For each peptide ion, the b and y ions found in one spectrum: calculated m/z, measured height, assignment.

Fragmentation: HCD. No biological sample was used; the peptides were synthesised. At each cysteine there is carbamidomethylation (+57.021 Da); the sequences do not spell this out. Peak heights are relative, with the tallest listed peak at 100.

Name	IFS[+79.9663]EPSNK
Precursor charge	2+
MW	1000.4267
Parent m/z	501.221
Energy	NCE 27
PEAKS
147.113 (Intensität 17) (y1)
261.160 (Intensität 54) (b2)
348.188 (Intensität 5) (y3)
428.158 (Intensität 6) (b3)
444.679 (Intensität 37) (y7^2)
445.241 (Intensität 80) (y4)
574.283 (Intensität 16) (y5)
741.286 (Intensität 100) (b6)
888.350 (Intensität 32) (y7)

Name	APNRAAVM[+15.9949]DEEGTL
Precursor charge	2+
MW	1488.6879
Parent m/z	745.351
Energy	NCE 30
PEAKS
132.102 (Intensität 21) (y1)
169.097 (Intensität 6) (b2)
233.150 (Intensität 61) (y2)
290.171 (Intensität 20) (y3)
414.213 (Intensität 13) (b8^2)
419.214 (Intensität 14) (y4)
439.241 (Intensität 28) (b4)
471.727 (Intensität 56) (b9^2)
510.278 (Intensität 23) (b5)
536.248 (Intensität 58) (b10^2)
581.315 (Intensität 70) (b6)
600.769 (Intensität 71) (b11^2)
629.280 (Intensität 50) (b12^2)
679.804 (Intensität 27) (b13^2)
680.384 (Intensität 100) (b7)
709.833 (Intensität 8) (y13^2)
827.419 (Intensität 68) (b8)
942.446 (Intensität 50) (b9)
1071.489 (Intensität 75) (b10)
1200.531 (Intensität 61) (b11)
1257.553 (Intensität 49) (b12)

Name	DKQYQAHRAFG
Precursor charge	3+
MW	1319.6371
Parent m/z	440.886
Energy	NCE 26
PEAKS
223.108 (Intensität 10) (y2)
244.129 (Intensität 19) (b2)
294.156 (Intensität 20) (y5^2)
329.675 (Intensität 12) (y6^2)
332.158 (Intensität 9) (b5^2)
367.677 (Intensität 2) (b6^2)
372.188 (Intensität 16) (b3)
393.704 (Intensität 6) (y7^2)
436.206 (Intensität 3) (b7^2)
450.246 (Intensität 28) (y4)
475.236 (Intensität 60) (y8^2)
514.257 (Intensität 6) (b8^2)
535.251 (Intensität 14) (b4)
539.265 (Intensität 100) (y9^2)
549.776 (Intensität 13) (b9^2)
587.305 (Intensität 49) (y5)
603.312 (Intensität 8) (y10^2)
623.310 (Intensität 3) (b10^2)
658.342 (Intensität 48) (y6)
663.310 (Intensität 4) (b5)
734.347 (Intensität 2) (b6)
786.401 (Intensität 10) (y7)
949.464 (Intensität 4) (y8)

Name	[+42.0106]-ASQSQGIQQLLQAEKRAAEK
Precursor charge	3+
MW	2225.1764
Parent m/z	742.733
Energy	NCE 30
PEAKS
147.113 (Intensität 5) (y1)
201.087 (Intensität 9) (b2)
276.155 (Intensität 2) (y2)
329.146 (Intensität 12) (b3)
351.716 (Intensität 1) (y6^2)
416.178 (Intensität 10) (b4)
451.756 (Intensität 4) (y8^2)
515.786 (Intensität 3) (y9^2)
572.328 (Intensität 6) (y10^2)
574.331 (Intensität 3) (y5)
601.258 (Intensität 6) (b6)
628.870 (Intensität 6) (y11^2)
692.899 (Intensität 8) (y12^2)
702.426 (Intensität 8) (y6)
714.342 (Intensität 2) (b7)
756.928 (Intensität 28) (y13^2)
813.470 (Intensität 13) (y14^2)
831.468 (Intensität 2) (y7)
841.981 (Intensität 86) (y15^2)
902.505 (Intensität 8) (y8)
906.010 (Intensität 36) (y16^2)
940.503 (Intensität 7) (b17^2)
949.526 (Intensität 100) (y17^2)
1013.556 (Intensität 9) (y18^2)
1030.564 (Intensität 8) (y9)
1040.543 (Intensität 2) (b19^2)
1057.072 (Intensität 6) (y19^2)
1143.648 (Intensität 8) (y10)
1256.732 (Intensität 4) (y11)
1384.791 (Intensität 2) (y12)

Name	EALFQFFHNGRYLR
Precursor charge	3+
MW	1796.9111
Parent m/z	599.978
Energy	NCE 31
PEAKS
175.119 (Intensität 11) (y1)
201.087 (Intensität 23) (b2)
314.171 (Intensität 8) (b3)
389.720 (Intensität 2) (y6^2)
458.249 (Intensität 16) (y7^2)
531.783 (Intensität 30) (y8^2)
605.317 (Intensität 76) (y9^2)
669.347 (Intensität 86) (y10^2)
742.881 (Intensität 100) (y11^2)
799.423 (Intensität 37) (y12^2)
834.942 (Intensität 6) (y13^2)